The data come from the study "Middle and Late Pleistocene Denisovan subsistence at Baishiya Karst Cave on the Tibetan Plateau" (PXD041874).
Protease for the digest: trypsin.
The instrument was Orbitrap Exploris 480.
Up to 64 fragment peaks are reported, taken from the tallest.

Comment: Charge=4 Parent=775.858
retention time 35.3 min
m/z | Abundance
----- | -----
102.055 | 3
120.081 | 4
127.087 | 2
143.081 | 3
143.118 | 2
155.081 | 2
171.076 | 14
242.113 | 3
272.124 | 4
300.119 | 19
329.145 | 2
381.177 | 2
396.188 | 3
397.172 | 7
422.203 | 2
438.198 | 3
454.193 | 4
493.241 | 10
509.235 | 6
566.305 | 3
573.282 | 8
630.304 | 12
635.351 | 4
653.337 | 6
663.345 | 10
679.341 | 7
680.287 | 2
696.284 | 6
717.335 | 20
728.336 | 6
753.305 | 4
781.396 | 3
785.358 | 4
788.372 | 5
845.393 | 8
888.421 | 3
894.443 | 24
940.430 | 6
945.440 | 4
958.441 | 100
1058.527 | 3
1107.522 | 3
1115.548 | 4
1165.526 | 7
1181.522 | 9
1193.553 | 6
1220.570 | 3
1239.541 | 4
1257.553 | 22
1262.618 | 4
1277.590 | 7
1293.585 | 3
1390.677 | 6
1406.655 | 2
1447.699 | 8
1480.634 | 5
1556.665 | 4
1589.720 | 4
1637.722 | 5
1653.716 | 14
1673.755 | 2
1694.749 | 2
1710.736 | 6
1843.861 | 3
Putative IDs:
  GLP[+15.9949]GPPGAP[+15.9949]GPQGFQGPP[+15.9949]GEP[+15.9949]GEP[+15.9949]GASGPM[+15.9949]GPR - 15%
  GLP[+15.9949]GPP[+15.9949]GAPGPQGFQGPP[+15.9949]GEP[+15.9949]GEP[+15.9949]GASGP[+15.9949]MGPR - 5%
  GLP[+15.9949]GPPGAP[+15.9949]GPQGFQGPP[+15.9949]GEP[+15.9949]GEP[+15.9949]GASGP[+15.9949]MGPR - 5%
  GLPGPP[+15.9949]GAP[+15.9949]GPQGFQGPP[+15.9949]GEP[+15.9949]GEP[+15.9949]GASGP[+15.9949]MGPR - 5%
  none of these - 70%
The fragments leave the site open.
Precursor neutral mass: 3099.403 Da
Assignments (best match): 102.055 Imm-E | 120.081 Imm-F | 127.087 internal GP-CO | 143.081 internal P[+15.9949]G-CO | 143.118 a2 | 155.081 internal GP | 171.076 internal P[+15.9949]G | 242.113 internal GAP[+15.9949] | 300.119 internal P[+15.9949]GE | 329.145 internal P[+15.9949]GAS | 396.188 internal P[+15.9949]GPQ | 397.172 internal PP[+15.9949]GE | 422.203 internal P[+15.9949]GPPG | 493.241 internal P[+15.9949]GPPGA | 566.305 y6-CH4SO | 573.282 y5 | 630.304 y6 | 635.351 a8 | 653.337 y7-CH4SO | 663.345 b8 | 717.335 y7 | 781.396 y9-CH4SO | 788.372 y8 | 845.393 y9 | 894.443 y10-CH4SO | 940.430 y10-H2O | 958.441 y10 | 1058.527 b12 | 1115.548 b13 | 1193.553 y13-CH4SO | 1239.541 y13-H2O | 1257.553 y13 | 1262.618 b14 | 1390.677 b15 | 1447.699 b16 | 1556.665 y16 | 1589.720 y17-CH4SO | 1653.716 y17 | 1710.736 y18 | 1843.861 b20